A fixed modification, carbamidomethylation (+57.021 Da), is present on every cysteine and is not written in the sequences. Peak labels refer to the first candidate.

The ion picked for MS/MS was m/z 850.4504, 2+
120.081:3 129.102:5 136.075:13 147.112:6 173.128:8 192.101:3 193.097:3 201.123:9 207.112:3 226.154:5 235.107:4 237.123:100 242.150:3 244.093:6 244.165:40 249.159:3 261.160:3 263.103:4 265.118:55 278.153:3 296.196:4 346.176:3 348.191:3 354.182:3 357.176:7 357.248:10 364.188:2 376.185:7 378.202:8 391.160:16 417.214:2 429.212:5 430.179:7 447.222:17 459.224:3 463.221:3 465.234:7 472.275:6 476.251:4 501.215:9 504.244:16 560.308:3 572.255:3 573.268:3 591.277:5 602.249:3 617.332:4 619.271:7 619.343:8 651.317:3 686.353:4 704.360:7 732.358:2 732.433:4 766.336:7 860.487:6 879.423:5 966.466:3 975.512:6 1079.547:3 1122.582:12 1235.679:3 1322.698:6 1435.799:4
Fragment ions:
m/z 120.081: F immonium
m/z 129.102: y1-H2O+
m/z 136.075: Y immonium
m/z 147.112: y1+
m/z 173.128: internal LS-CO
m/z 201.123: internal LS
m/z 226.154: y2-H2O+
m/z 235.107: internal FD-CO
m/z 237.123: a2+
m/z 242.150: internal QL
m/z 244.093: internal DQ
m/z 244.165: y2+
m/z 261.160: internal IF
m/z 263.103: internal FD
m/z 265.118: b2+
m/z 346.176: internal YLS-H2O
m/z 348.191: internal SIF
m/z 357.176: internal DQL
m/z 357.248: y3+
m/z 364.188: internal YLS
m/z 376.185: internal IFD
m/z 378.202: b3+
m/z 391.160: internal FDQ
m/z 447.222: b4-H2O+
m/z 463.221: internal SIFD
m/z 465.234: b4+
m/z 472.275: y4+
m/z 504.244: internal IFDQ
m/z 560.308: b5-H2O+
m/z 619.343: y5+
m/z 732.433: y6+
m/z 860.487: y7+
m/z 975.512: y8+
m/z 1122.582: y9+
m/z 1322.698: y11+
ID: TYLSIFDQLFDIPK, 0.99
Mods: none | Formula: C82H122N16O23 | Error: -0.4 ppm | Bond coverage: 12 of 13 | Organism: Homo sapiens | Measured neutral mass: 1698.886 Da | Residues the ladder does not order: T1-Y2

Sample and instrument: The sample derives from Homo sapiens. The sample: clinical group: histologically normal; time: adult; material: monocytes; extract: basic reversed-phase peptide fractionation; method: basic reversed-phase fractionation, LTQ Orbitrap Elite; fraction: 06. Precursors were fragmented using HCD.